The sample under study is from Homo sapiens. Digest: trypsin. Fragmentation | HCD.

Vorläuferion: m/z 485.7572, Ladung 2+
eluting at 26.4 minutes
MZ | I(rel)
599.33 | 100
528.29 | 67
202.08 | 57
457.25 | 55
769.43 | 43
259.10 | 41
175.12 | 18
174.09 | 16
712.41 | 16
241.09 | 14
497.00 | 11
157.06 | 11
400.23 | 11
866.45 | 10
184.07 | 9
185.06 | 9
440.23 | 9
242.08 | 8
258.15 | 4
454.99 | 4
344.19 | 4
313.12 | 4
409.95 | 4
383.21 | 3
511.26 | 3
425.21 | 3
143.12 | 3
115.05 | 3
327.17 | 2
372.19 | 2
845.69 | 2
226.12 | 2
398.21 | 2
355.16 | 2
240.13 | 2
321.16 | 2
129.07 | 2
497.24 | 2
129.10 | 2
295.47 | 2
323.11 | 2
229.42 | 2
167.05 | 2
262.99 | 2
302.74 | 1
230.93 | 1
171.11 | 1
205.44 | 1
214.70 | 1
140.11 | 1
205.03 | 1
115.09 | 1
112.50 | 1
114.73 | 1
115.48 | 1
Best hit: NSGLAAGPQR
Conf.: very strong, 99%
Competing matches: -
Mods: none
Theoretical neutral mass: 969.4992 Da
Precursor mass error: +0.7 ppm
Intensity explained: 87%
Cleavages seen: 7 of 9
Observed mass: 969.500 Da
Peak annotations: internal-AG = 129.07, internal-GL-CO = 143.12, internal-GL = 171.11, a2 = 174.09, y1 = 175.12, b2-H2O = 184.07, b2-NH3 = 185.06, b2 = 202.08, internal-PQ = 226.12, internal-SGL-H2O = 240.13, b3-H2O = 241.09, b3-NH3 = 242.08, internal-SGL = 258.15, b3 = 259.10, a4 = 344.19, b4-NH3 = 355.16, b4 = 372.19, y3-NH3 = 383.21, y3 = 400.23, b5-H2O = 425.21, y4-NH3 = 440.23, y4 = 457.25, b6-NH3 = 497.24, y5-NH3 = 511.26, y5 = 528.29, y6 = 599.33, y7 = 712.41, y8 = 769.43